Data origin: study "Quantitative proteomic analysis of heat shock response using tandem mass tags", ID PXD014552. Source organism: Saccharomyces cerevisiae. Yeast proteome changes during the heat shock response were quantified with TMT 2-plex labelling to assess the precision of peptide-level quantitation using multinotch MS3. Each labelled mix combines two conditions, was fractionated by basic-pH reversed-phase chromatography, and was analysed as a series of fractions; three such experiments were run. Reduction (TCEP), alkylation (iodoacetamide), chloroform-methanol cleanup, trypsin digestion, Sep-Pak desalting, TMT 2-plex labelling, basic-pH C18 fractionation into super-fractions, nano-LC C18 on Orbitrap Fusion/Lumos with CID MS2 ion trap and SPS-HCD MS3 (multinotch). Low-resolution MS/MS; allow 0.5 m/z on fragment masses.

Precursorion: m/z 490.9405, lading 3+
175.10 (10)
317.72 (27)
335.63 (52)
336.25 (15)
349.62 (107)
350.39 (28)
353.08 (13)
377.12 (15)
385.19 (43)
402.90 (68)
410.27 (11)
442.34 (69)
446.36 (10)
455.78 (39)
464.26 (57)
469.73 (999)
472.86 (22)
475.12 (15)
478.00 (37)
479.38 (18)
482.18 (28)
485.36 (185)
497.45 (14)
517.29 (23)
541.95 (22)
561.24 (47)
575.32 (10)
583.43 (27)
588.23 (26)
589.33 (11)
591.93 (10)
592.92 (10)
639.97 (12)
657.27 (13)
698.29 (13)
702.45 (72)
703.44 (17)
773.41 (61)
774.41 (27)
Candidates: {"(+229.16)-M(+15.99)LAHANAQTIR": "confident, 99%"}
Theoretical neutral mass: 1469.7976 Da
Cleavages seen: 6 of 10
Neutral mass: 1469.800 Da
Annotation: b7-NH3 2+ 469.73 | precursor-H2O 3+ 485.36 | b4 2+ 349.62 | y6 702.45 | b6 2+ 442.34 | y7 773.41 | b3 561.24 | b5 2+ 385.19 | y8 2+ 455.78 | b7 2+ 478.00 | y7 isotope 774.41 | b9-H2O 2+ 583.43 | y5 588.23 | y4 517.29 | b8 2+ 541.95 | y6 isotope 703.44 | y5 isotope 589.33